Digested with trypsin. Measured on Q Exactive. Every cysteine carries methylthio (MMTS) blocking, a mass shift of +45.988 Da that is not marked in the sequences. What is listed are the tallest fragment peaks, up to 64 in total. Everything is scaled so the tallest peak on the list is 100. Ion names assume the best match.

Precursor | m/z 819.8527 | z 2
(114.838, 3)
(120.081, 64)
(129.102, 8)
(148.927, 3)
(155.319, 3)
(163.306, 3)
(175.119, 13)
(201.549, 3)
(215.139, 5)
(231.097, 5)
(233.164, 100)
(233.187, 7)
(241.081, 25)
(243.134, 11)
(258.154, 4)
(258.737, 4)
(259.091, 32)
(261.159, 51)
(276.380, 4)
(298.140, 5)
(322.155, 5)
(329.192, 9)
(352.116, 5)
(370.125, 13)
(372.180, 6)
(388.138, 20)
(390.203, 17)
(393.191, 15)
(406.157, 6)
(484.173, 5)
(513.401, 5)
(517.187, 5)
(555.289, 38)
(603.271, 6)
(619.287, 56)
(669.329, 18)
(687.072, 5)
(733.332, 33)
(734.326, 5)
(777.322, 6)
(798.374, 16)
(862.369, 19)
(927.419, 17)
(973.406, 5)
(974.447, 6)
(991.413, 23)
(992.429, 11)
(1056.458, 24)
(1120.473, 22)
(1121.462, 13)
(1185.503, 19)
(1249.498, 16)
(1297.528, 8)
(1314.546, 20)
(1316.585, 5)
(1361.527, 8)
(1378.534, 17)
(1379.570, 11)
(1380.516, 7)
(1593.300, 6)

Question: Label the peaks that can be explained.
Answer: 233.16 -> a_2; 120.08 -> imm(F); 619.29 -> y_5; 261.16 -> b_2; 555.29 -> y_5-CH4SO; 733.33 -> y_6; 259.09 -> internal EE; 241.08 -> internal EE-H2O; 1056.46 -> y_9-CH4SO; 991.41 -> y_8; 1120.47 -> y_9; 1314.55 -> y_11-CH4SO; 1185.50 -> y_10-CH4SO; 862.37 -> y_7; 669.33 -> y_6-CH4SO; 927.42 -> y_8-CH4SO; 1378.53 -> y_11; 390.20 -> b_3; 1249.50 -> y_10; 798.37 -> y_7-CH4SO; 393.19 -> y_3; 175.12 -> y_1; 243.13 -> internal LE; 329.19 -> y_3-CH4SO; 1361.53 -> y_11-NH3; 777.32 -> b_6; 973.41 -> y_8-H2O; 215.14 -> internal LE-CO; 322.16 -> y_2; 231.10 -> internal EE-CO; 298.14 -> internal PEA; 258.15 -> y_2-CH4SO

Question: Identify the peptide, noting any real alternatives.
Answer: FLEEEEENPEAM[+15.9949]R
Estimated probability: 99%

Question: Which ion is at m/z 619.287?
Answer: m/z 619.287: y_5, the last 5 residues (PEAMR), charge 1+.

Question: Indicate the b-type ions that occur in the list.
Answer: b2, b3 and b6.

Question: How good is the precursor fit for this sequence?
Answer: The error is +1.8 ppm, given a calculated m/z of 819.8512.

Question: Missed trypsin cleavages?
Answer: No missed sites.